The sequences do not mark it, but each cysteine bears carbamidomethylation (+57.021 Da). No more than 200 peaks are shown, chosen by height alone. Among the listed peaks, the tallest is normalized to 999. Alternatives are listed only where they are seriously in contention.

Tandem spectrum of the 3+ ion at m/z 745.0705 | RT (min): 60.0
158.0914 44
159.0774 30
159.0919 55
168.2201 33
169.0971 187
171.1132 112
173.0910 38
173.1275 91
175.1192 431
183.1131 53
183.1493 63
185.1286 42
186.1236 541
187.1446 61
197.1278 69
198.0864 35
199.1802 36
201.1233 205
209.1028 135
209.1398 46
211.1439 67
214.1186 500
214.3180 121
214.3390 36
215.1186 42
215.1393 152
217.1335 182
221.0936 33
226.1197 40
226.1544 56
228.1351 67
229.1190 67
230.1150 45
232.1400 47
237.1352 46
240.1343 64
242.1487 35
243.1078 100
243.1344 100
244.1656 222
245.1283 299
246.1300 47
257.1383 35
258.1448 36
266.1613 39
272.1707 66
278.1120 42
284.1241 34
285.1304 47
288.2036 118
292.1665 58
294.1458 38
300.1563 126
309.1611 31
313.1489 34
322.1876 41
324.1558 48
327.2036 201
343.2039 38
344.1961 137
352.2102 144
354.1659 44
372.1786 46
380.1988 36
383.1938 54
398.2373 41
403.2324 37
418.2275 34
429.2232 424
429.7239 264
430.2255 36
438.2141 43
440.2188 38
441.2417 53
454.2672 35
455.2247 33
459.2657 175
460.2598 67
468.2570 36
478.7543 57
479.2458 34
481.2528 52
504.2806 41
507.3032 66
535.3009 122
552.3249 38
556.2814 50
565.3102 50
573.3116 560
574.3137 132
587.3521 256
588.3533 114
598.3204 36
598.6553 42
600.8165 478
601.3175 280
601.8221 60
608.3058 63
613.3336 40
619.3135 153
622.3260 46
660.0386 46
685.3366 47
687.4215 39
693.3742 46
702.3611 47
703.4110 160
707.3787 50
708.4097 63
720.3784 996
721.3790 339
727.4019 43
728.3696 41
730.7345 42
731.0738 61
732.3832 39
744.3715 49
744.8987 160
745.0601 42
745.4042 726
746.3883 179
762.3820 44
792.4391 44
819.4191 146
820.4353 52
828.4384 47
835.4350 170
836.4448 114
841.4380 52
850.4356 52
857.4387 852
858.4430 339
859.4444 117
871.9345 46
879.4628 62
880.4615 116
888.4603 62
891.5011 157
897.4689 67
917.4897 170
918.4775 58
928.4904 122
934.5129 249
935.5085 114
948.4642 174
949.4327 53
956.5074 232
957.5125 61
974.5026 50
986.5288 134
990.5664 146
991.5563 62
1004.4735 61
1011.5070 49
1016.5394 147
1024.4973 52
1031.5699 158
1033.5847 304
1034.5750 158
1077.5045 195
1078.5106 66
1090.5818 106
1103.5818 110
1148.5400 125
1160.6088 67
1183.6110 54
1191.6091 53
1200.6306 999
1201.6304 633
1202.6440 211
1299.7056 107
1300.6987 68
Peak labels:
m/z 158.0914: y1-NH3
m/z 171.1132: AV internal
m/z 175.1192: y1
m/z 185.1286: IA internal
m/z 186.1236: a2
m/z 197.1278: VP internal
m/z 201.1233: EV-CO internal
m/z 209.1028: AH internal
m/z 209.1398: VH-CO internal
m/z 214.1186: b2
m/z 217.1335: PF-CO internal
m/z 228.1351: GAV internal
m/z 229.1190: EV internal
m/z 232.1400: y2
m/z 237.1352: VH internal
m/z 243.1078: NGA internal
m/z 245.1283: PF internal
m/z 246.1300: PF internal isotope
m/z 322.1876: IAH internal
m/z 327.2036: b3
m/z 344.1961: VPF internal
m/z 398.2373: b4
m/z 418.2275: b7++
m/z 429.2232: y8++
m/z 429.7239: y8++ isotope
m/z 430.2255: y8++ 2nd isotope
m/z 459.2657: y5
m/z 478.7543: y9++
m/z 481.2528: PFVH internal
m/z 507.3032: a5
m/z 535.3009: b5
m/z 556.2814: y6-NH3
m/z 573.3116: y6
m/z 574.3137: y6 isotope
m/z 600.8165: y11++
m/z 601.3175: y11++ isotope
m/z 601.8221: y11++ 2nd isotope
m/z 720.3784: y7
m/z 721.3790: y7 isotope
m/z 835.4350: b7
m/z 836.4448: b7 isotope
m/z 841.4380: y15-NH3++
m/z 857.4387: y8
m/z 858.4430: y8 isotope
m/z 859.4444: y8 2nd isotope
m/z 879.4628: b15-NH3++
m/z 917.4897: b8-NH3
m/z 918.4775: y16++
m/z 934.5129: b8
m/z 935.5085: b8 isotope
m/z 956.5074: y9
m/z 957.5125: y9 isotope
m/z 1016.5394: b9-NH3
m/z 1033.5847: b9
m/z 1103.5818: y10
m/z 1183.6110: y11-NH3
m/z 1200.6306: y11
m/z 1201.6304: y11 isotope
m/z 1202.6440: y11 2nd isotope
m/z 1299.7056: y12
m/z 1300.6987: y12 isotope
Potential peptides:
#1 NVIAHK(+43.01)EVVPFVHFNGAVGR, probability 90%
Modified residues: carbamylation on K6; Error: -0.9 ppm; Backbone bonds with an ion: 15 of 19; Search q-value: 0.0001; Protein: Large ribosomal subunit protein uL22 (DPMN_110398, A0A9D4KBY9); Residues: 50-69

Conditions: Species of origin: Dreissena polymorpha. Proteins were digested with trypsin. Data were collected on Q Exactive.